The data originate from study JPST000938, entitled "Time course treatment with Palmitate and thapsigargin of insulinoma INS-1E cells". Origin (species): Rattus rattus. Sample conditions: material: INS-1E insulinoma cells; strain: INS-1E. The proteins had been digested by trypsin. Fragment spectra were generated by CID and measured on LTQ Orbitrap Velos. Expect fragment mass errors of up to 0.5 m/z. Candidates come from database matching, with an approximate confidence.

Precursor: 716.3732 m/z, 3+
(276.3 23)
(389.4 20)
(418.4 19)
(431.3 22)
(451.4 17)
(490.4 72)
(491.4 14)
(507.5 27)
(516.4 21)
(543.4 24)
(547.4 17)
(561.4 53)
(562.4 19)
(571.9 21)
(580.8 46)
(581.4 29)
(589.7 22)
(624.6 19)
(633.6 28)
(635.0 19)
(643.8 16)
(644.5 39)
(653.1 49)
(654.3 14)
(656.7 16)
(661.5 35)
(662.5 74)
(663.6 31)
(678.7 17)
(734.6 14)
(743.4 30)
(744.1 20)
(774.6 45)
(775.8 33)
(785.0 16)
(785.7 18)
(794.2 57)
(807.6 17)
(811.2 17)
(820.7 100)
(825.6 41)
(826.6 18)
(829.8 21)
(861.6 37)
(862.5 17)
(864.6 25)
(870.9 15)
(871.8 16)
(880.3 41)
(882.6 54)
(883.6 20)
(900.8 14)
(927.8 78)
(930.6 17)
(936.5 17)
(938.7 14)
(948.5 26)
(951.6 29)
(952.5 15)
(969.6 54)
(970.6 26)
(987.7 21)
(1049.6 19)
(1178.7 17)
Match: (+304.21)-LENLSSTESGYTATLTR (confidence 99%)
Molecular formula: C84[13C]7H151N24[15N]O34; Monoisotopic mass: 2146.1060 Da; Precursor error: -3.9 ppm; Intensity explained: 69%; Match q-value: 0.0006
Annotated peaks: 820.7: b13-H2O++ | 927.8: b15-H2O++ | 662.5: y6 | 490.4: y4 | 794.2: b12++ | 969.6: y9 | 882.6: y8 | 561.4: y5 | 653.1: b10-H2O++ | 774.6: b4 | 880.3: b14++ | 825.6: y7 | 861.6: b5 | 661.5: b3 | 663.6: y6 isotope | 633.6: b9++ or a3 | 948.5: b6 | 970.6: y9 isotope | 543.4: y5-H2O | 276.3: y2 | 829.8: b13++ | 883.6: y8 isotope | 389.4: y3 | 562.4: y5 isotope | 624.6: b9-H2O++ | 418.4: b1 | 1049.6: b7 | 826.6: y7 isotope | 547.4: b2 | 930.6: b6-H2O | 862.5: b5 isotope | 1178.7: b8 | 936.5: b15++ | 807.6: y7-H2O | 643.8: y12++ | 785.0: b12-H2O++ | 491.4: y4 isotope | 734.6: b11-H2O++